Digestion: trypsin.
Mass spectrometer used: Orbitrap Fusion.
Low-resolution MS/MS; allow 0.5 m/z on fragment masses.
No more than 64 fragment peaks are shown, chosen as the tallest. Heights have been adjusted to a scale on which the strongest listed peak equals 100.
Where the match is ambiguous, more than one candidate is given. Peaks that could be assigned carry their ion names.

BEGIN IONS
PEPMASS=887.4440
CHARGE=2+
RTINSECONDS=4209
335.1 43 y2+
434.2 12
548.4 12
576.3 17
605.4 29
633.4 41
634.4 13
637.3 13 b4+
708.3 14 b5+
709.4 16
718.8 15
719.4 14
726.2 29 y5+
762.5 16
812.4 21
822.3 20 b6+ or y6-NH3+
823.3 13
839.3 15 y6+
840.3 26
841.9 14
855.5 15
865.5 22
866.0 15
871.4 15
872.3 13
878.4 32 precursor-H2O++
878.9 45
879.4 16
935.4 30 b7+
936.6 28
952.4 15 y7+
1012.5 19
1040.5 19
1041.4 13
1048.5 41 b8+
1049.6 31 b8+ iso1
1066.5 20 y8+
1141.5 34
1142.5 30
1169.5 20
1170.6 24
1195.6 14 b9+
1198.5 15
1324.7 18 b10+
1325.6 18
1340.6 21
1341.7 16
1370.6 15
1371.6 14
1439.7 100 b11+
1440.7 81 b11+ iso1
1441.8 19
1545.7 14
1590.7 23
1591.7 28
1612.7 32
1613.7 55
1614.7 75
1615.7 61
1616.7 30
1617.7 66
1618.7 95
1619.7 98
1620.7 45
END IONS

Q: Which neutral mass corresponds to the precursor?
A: Take the m/z, subtract 1.00728, multiply what remains by 2, and you get 1772.873 Da.

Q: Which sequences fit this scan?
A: [TMTpro]-GSSTANLIFEDC[Carbamidomethyl]R
Confidence in the match: 99%

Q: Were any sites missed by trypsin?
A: Missed cleavages: none.

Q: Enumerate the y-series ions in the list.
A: y2, y5, y6, y7 and y8.

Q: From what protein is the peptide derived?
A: Short-chain specific acyl-CoA dehydrogenase, mitochondrial (ACADS, F7BL23), residues 235 to 247; number of other genes with the same peptide: 1.